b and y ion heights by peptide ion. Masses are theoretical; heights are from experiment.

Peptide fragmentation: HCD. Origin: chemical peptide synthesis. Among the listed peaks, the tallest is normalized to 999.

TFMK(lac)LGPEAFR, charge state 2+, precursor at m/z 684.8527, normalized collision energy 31
175.119	287	y1
249.123	543	b2
322.187	40	y2
347.186	22	b5²⁺
380.164	30	b3
393.224	124	y3
488.744	15	b8²⁺
495.274	46	y8²⁺
522.267	9	y4
524.263	15	b9²⁺
560.795	29	y9²⁺
580.280	103	b4
619.320	253	y5
676.341	999	y6
693.364	23	b5
750.385	18	b6
789.425	689	y7
976.481	8	b8
989.541	304	y8
1120.582	215	y9
1267.650	8	y10

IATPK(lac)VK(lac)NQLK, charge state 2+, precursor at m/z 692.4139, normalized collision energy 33
147.113	105	y1
185.128	404	b2
260.197	98	y2
286.176	94	b3
388.255	29	y3
501.303	51	y7²⁺
502.298	105	y4
549.830	999	y8²⁺
583.345	14	b5
600.353	175	y9²⁺
702.414	251	y5
801.483	323	y6
1001.599	192	y7
1098.652	627	y8
1199.699	106	y9
1270.737	29	y10

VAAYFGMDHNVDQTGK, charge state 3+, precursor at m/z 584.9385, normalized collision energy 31
147.113	661	y1
171.113	999	b2
204.134	303	y2
242.150	241	b3
305.182	147	y3
405.213	91	b4
433.241	240	y4
449.723	5	y8²⁺
507.236	43	y9²⁺
548.267	198	y5
572.756	9	y10²⁺
601.267	250	y11²⁺
647.336	117	y6
674.801	418	y12²⁺
756.333	422	y13²⁺
761.379	259	y7
791.851	386	y14²⁺
827.370	119	y15²⁺
855.371	10	b8
898.438	98	y8
1013.465	129	y9
1144.505	49	y10
1201.527	74	y11
1348.595	14	y12

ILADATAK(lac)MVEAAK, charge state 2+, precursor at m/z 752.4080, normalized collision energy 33
147.113	185	y1
218.150	120	y2
227.175	933	b2
289.187	192	y3
298.213	116	b3
413.239	129	b4
418.230	282	y4
424.731	24	y7²⁺
460.250	21	y8²⁺
484.277	25	b5
510.773	32	y9²⁺
517.298	221	y5
585.324	21	b6
639.324	20	y12²⁺
648.339	403	y6
656.361	28	b7
848.455	494	y7
919.492	512	y8
1020.539	577	y9
1091.577	379	y10
1206.604	496	y11
1277.641	999	y12
1390.725	111	y13

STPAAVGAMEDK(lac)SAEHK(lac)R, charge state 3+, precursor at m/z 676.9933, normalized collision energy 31
175.119	411	y1
189.087	456	b2
256.651	75	y3²⁺
286.140	6	b3
321.172	67	y4²⁺
356.690	29	y5²⁺
357.177	75	b4
375.235	302	y2
400.206	183	y6²⁺
500.265	325	y7²⁺
512.294	280	y3
527.282	70	b6
557.778	108	y8²⁺
584.304	48	b7
615.787	35	b12²⁺
622.299	70	y9²⁺
641.337	261	y4
655.341	36	b8
687.820	129	y10²⁺
712.374	206	y5
723.338	158	y11²⁺
751.849	999	y12²⁺
759.343	11	b15²⁺
799.406	288	y6
801.383	845	y13²⁺
836.902	751	y14²⁺
872.420	409	y15²⁺
920.947	504	y16²⁺
999.522	258	y7
1114.549	256	y8
1243.591	199	y9
1374.632	26	y10
1445.669	18	y11
1502.690	101	y12
1601.759	30	y13

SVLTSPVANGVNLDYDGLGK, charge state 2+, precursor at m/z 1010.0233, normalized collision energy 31
147.113	383	y1
187.108	984	b2
204.134	539	y2
300.192	763	b3
317.218	34	y3
374.240	227	y4
401.239	248	b4
488.271	303	b5
489.267	402	y5
652.330	163	y6
668.331	30	y13²⁺
684.393	109	b7
717.865	42	y14²⁺
755.430	45	b8
766.391	433	y15²⁺
767.357	266	y7
809.907	160	y16²⁺
880.441	424	y8
966.507	76	y19²⁺
994.484	605	y9
1025.563	22	b11
1093.552	321	y10
1139.605	106	b12
1150.574	999	y11
1264.617	732	y12
1335.654	421	y13
1434.722	259	y14
1530.780	85	b15
1531.775	966	y15
1618.807	240	y16
1645.807	13	b16
1719.855	105	y17
1815.912	20	b18
1832.939	68	y18

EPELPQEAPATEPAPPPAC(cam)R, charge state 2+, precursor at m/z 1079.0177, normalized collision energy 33
175.119	183	y1
227.103	95	b2
356.145	129	b3
469.229	38	b4
503.239	51	y4
600.292	149	y5
697.345	539	y6
844.907	58	y16²⁺
865.435	558	y8
894.420	48	b8
994.477	79	y9
1095.525	87	y10
1166.562	54	y11
1263.615	999	y12
1334.652	301	y13
1463.695	92	y14
1688.806	438	y16

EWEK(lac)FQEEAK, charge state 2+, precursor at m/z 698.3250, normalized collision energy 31
147.113	816	y1
218.150	393	y2
316.129	292	b2
347.193	168	y3
460.711	35	b6²⁺
476.235	567	y4
476.243	567	y7²⁺
525.232	30	b7²⁺
540.764	10	y8²⁺
604.294	403	y5
645.288	41	b4
751.362	999	y6
792.356	3	b5
951.478	472	y7
1049.457	11	b7
1080.521	496	y8
1178.500	3	b8
1249.537	16	b9
1266.600	14	y9

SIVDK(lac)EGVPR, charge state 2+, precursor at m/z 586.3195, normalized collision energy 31
175.119	506	y1
201.123	918	b2
272.172	611	y2
300.192	90	b3
308.171	14	b5²⁺
371.240	119	y3
379.214	167	y6²⁺
401.203	73	b7²⁺
415.219	177	b4
428.262	408	y4
436.727	23	y7²⁺
486.261	132	y8²⁺
499.264	37	b9²⁺
557.304	312	y5
615.335	118	b5
757.420	292	y6
801.399	20	b7
872.447	790	y7
900.467	11	b8
971.516	999	y8

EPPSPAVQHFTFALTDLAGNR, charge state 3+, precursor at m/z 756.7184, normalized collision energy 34
175.119	280	y1
227.103	154	b2
323.169	22	y6²⁺
346.183	256	y3
417.220	447	y4
530.305	883	y5
596.293	37	b11²⁺
645.331	558	y6
731.875	118	y13²⁺
746.379	999	y7
795.905	31	y14²⁺
845.439	49	y15²⁺
859.463	569	y8
880.958	66	y16²⁺
929.484	505	y17²⁺
930.500	860	y9
973.000	123	y18²⁺
1021.526	221	y19²⁺
1077.569	519	y10
1178.616	737	y11
1325.685	659	y12
1462.744	378	y13
1590.802	173	y14
1689.871	45	y15

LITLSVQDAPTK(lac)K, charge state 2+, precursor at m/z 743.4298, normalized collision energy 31
147.113	425	y1
227.175	956	b2
328.223	603	b3
347.229	250	y2
430.230	232	y7²⁺
448.277	111	y3
528.339	134	b5
545.329	999	y4
616.366	444	y5
686.888	50	y12²⁺
731.393	197	y6
859.452	529	y7
941.530	56	b9
958.520	231	y8
1045.552	752	y9
1158.636	264	y10
1259.684	337	y11
1372.768	28	y12

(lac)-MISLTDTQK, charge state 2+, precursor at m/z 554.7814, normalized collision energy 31
147.113	494	y1
204.069	259	b1
246.127	109	y4²⁺
275.171	203	y2
317.153	185	b2
376.219	158	y3
404.185	19	b3
453.251	24	y8²⁺
491.246	204	y4
592.294	423	y5
618.317	73	b5
705.378	301	y6
792.410	999	y7
905.494	147	y8
962.450	27	b8